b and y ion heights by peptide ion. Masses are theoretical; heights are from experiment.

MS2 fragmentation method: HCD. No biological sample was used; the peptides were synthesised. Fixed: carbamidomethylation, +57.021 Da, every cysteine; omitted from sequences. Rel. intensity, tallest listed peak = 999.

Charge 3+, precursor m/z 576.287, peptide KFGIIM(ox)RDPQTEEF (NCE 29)
(166.09, 999) y1
(276.17, 29) b2
(295.13, 56) y2
(446.28, 29) b4
(489.27, 90) b8^2
(525.22, 21) y4
(537.79, 26) b9^2
(601.82, 325) b10^2
(652.34, 181) b11^2
(716.87, 548) b12^2
(781.39, 582) b13^2
(977.52, 72) b8

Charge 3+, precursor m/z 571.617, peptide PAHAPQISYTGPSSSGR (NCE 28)
(136.07, 409) imm Y
(169.10, 34) b2
(175.12, 26) y1
(232.14, 21) y2
(295.65, 639) y6^2
(301.66, 307) b6^2
(306.16, 72) b3
(319.17, 55) y3
(324.16, 228) y7^2
(358.20, 176) b7^2
(374.68, 177) y8^2
(377.19, 208) b4
(401.71, 281) b8^2
(406.20, 117) y4
(456.21, 65) y9^2
(474.25, 161) b5
(483.25, 104) b9^2
(493.24, 196) y5
(499.73, 12) y10^2
(533.77, 155) b10^2
(556.27, 21) y11^2
(562.28, 117) b11^2
(590.29, 908) y6
(602.30, 358) b6
(647.31, 999) y7
(654.32, 16) b13^2
(668.83, 33) y13^2
(704.35, 15) y14^2
(715.39, 189) b7
(748.36, 636) y8
(802.42, 205) b8
(911.42, 201) y9
(965.48, 95) b9
(998.45, 147) y10
(1066.53, 44) b10
(1111.54, 15) y11
(1123.55, 55) b11

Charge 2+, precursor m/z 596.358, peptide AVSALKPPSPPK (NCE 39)
(147.11, 39) y1
(171.11, 231) b2
(244.17, 237) y2
(258.14, 127) b3
(311.68, 13) y6^2
(329.18, 94) b4
(341.22, 527) y3
(375.73, 14) y7^2
(428.25, 67) y4
(432.27, 9) y8^2
(442.27, 65) b5
(467.79, 11) y9^2
(511.31, 55) y10^2
(525.30, 66) y5
(560.84, 10) y11^2
(570.36, 10) b6
(622.36, 999) y6
(667.41, 26) b7
(750.45, 168) y7
(851.50, 45) b9
(863.53, 81) y8
(934.57, 55) y9
(1021.60, 186) y10

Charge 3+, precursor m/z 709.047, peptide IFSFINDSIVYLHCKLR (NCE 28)
(175.12, 68) y1
(261.16, 294) b2
(348.19, 128) b3
(416.30, 32) y3
(495.26, 27) b4
(495.27, 27) y7^2
(544.81, 23) y8^2
(576.33, 83) y4
(601.35, 27) y9^2
(644.86, 122) y10^2
(702.38, 100) y11^2
(713.39, 183) y5
(759.40, 398) y12^2
(815.94, 371) y13^2
(826.47, 127) y6
(889.47, 215) y14^2
(932.99, 999) y15^2
(989.53, 192) y7
(1006.52, 189) y16^2
(1088.60, 156) y8
(1201.69, 31) y9
(1288.72, 61) y10
(1403.75, 27) y11
(1517.79, 38) y12

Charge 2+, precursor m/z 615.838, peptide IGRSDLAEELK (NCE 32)
(147.11, 377) y1
(171.11, 7) b2
(260.20, 392) y2
(321.68, 4) b6^2
(327.21, 36) b3
(357.20, 15) b7^2
(389.24, 76) y3
(414.25, 9) b4
(421.72, 85) b8^2
(486.24, 119) b9^2
(518.28, 38) y4
(529.27, 171) b5
(542.79, 17) b10^2
(559.30, 25) y10^2
(589.32, 33) y5
(642.36, 90) b6
(702.40, 62) y6
(713.39, 193) b7
(817.43, 9) y7
(842.44, 404) b8
(904.46, 37) y8
(971.48, 999) b9
(1084.56, 275) b10
(1117.58, 13) y10

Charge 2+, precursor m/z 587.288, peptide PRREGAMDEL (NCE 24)
(132.10, 78) y1
(261.14, 64) y2
(457.22, 283) b8^2
(521.74, 999) b9^2
(913.43, 264) b8
(1042.47, 175) b9